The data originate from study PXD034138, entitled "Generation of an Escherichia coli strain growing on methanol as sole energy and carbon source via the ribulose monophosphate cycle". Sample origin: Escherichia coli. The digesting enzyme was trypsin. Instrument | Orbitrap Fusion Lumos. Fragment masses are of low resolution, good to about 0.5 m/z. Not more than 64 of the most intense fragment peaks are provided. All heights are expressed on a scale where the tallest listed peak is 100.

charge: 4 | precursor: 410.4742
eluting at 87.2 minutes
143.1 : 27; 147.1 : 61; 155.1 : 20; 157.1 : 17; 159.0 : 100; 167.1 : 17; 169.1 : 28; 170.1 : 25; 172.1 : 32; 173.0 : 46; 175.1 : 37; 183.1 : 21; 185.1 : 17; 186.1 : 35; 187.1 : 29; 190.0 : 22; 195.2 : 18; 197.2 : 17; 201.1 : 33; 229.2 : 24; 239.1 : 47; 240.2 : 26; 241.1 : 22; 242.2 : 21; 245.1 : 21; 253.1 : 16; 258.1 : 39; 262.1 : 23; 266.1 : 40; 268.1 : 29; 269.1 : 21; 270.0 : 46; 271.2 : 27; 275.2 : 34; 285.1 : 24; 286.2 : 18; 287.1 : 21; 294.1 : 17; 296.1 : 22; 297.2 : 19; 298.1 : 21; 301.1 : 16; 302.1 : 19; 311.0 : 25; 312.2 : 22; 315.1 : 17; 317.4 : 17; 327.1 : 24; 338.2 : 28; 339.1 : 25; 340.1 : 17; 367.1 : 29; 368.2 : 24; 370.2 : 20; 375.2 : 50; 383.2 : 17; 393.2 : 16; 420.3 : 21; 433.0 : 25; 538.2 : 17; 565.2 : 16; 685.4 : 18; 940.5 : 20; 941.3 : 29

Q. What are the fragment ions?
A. [(147.1, "y1 +K"), (275.2, "y2 +K"), (420.3, "y6++"), (940.5, "y7 +T"), (229.2, "b2 +ID"), (685.4, "y5-NH3"), (268.1, "b3-H2O"), (201.1, "a2"), (258.1, "a3"), (159.0, "imm(W)")]

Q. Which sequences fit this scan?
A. IDGQWVTHQWLKK
Match probability: 95%
Could also be: n/a

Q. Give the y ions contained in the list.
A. y1, y2, y6 and y7.

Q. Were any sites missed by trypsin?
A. No cut occurred after K12, so the count is 1.